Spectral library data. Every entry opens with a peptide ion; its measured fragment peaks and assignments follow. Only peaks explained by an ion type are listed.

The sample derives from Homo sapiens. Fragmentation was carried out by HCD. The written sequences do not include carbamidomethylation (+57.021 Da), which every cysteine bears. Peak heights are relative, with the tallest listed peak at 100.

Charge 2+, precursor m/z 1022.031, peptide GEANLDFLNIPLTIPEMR
120.081|6 (immonium F), 175.119|9 (y(1)), 186.087|4 (int. AN), 187.072|5 (b(2)), 200.139|3 (int. NL-CO)
228.134|4 (int. NL), 258.108|4 (b(3)), 306.159|11 (y(2)), 372.152|4 (b(4)), 414.198|4 (int. ANLD)
457.241|3 (a(5)), 468.209|5 (b(5)-NH3), 485.235|5 (b(5)), 490.230|3 (int. NLDF), 515.226|4 (y(4)-NH3)
532.255|53 (y(4)), 582.252|3 (b(6)-H2O), 583.235|5 (b(6)-NH3), 600.263|3 (b(6)), 645.338|8 (y(5))
729.317|3 (b(7)-H2O), 730.304|4 (b(7)-NH3), 746.385|7 (y(6)), 747.324|4 (b(7)), 843.385|3 (b(8)-NH3)
860.414|3 (b(8)), 956.523|100 (y(8)), 957.431|4 (b(9)-NH3), 974.455|4 (b(9)), 1069.610|14 (y(9))
1087.543|6 (b(10)), 1183.651|26 (y(10)), 1296.735|16 (y(11)), 1443.805|10 (y(12)), 1558.832|11 (y(13))
Confidence: 0.99

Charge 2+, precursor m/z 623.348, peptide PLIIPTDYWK
86.097|42 (immonium L/I), 88.040|6 (immonium D), 129.103|8 (y(1)-H2O), 130.086|5 (y(1)-NH3), 136.076|4 (immonium Y)
147.113|12 (y(1)), 159.092|15 (immonium W), 183.149|71 (a(2)), 199.181|6 (int. LI-CO), 211.144|100 (b(2))
227.175|5 (int. LI), 314.136|9 (int. PTD), 324.228|42 (b(3)), 333.192|9 (y(2)), 405.195|4 (y(6)++)
409.316|3 (a(4)), 437.313|4 (b(4)), 477.198|15 (int. PTDY), 496.258|9 (y(3)), 611.282|5 (y(4))
663.274|8 (int. PTDYW), 791.379|4 (y(6)-H2O), 809.383|58 (y(6)), 922.468|21 (y(7)), 1035.548|18 (y(8))
1148.636|6 (y(9))
Confidence: 0.99

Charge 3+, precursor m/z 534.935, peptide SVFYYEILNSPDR
120.081|31 (immonium F), 136.076|37 (immonium Y), 158.093|3 (y(1)-NH3), 159.113|80 (a(2)), 175.120|31 (y(1))
187.108|28 (b(2)), 194.104|6 (y(3)++), 199.181|3 (int. IL-CO), 202.084|3 (int. NS), 227.178|2 (int. IL)
228.135|5 (int. LN), 265.119|7 (int. YE-CO), 283.145|38 (int. FY-CO), 290.147|4 (y(2)), 293.114|24 (int. YE)
299.140|15 (int. YY-CO), 311.140|22 (int. FY), 316.166|6 (b(3)-H2O), 327.136|11 (int. YY), 334.177|14 (b(3))
342.180|4 (y(6)-H2O++), 370.172|11 (y(3)-NH3), 387.200|30 (y(3)), 406.197|10 (int. YEI), 469.247|4 (a(4))
474.234|34 (y(4)), 479.231|9 (b(4)-H2O), 497.239|6 (b(4)), 569.263|3 (int. YYEI), 570.264|14 (y(5)-H2O)
571.250|21 (y(5)-NH3), 588.276|100 (y(5)), 603.246|11 (int. FYYE), 642.292|7 (b(5)-H2O), 660.312|4 (b(5))
683.351|10 (y(6)-H2O), 684.336|13 (y(6)-NH3), 701.360|48 (y(6)), 771.334|8 (b(6)-H2O), 789.350|5 (b(6))
796.437|5 (y(7)-H2O), 797.410|6 (y(7)-NH3), 814.442|20 (y(7)), 925.483|6 (y(8)-H2O), 926.470|5 (y(8)-NH3)
943.485|16 (y(8)), 1088.548|4 (y(9)-H2O), 1089.538|4 (y(9)-NH3), 1106.556|17 (y(9))
Confidence: 0.99

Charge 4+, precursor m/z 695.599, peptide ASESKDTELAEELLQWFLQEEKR
201.087|23 (int. AE), 215.139|18 (int. EL-CO), 242.149|19 (int. LQ), 243.133|8 (int. EL), 259.093|25 (int. EE)
303.214|17 (y(2)), 330.130|19 (int. AEE), 354.164|7 (int. EEL-H2O), 372.177|9 (int. EEL), 432.256|7 (y(3))
559.782|6 (y(8)-NH3++), 561.304|8 (y(4)), 568.299|17 (y(8)++), 618.266|6 (b(6)), 623.324|22 (y(9)-H2O++)
623.813|44 (y(9)-NH3++), 632.329|28 (y(9)++), 671.352|9 (y(5)-H2O), 688.870|49 (y(10)++), 689.365|53 (y(5))
745.419|35 (y(11)++), 802.438|41 (y(6)), 809.933|45 (y(12)++), 830.354|17 (b(8)-H2O), 848.360|100 (b(8))
865.438|8 (y(13)-H2O++), 874.449|54 (y(13)++), 901.447|31 (y(14)-NH3++), 909.971|45 (y(14)++), 943.445|6 (b(9)-H2O)
949.509|88 (y(7)), 961.448|37 (b(9)), 966.521|10 (y(15)++), 1032.485|18 (b(10)), 1135.586|93 (y(8))
1161.530|8 (b(11)), 1246.635|8 (y(20)++), 1263.655|49 (y(9)), 1376.730|16 (y(10))
Confidence: 0.99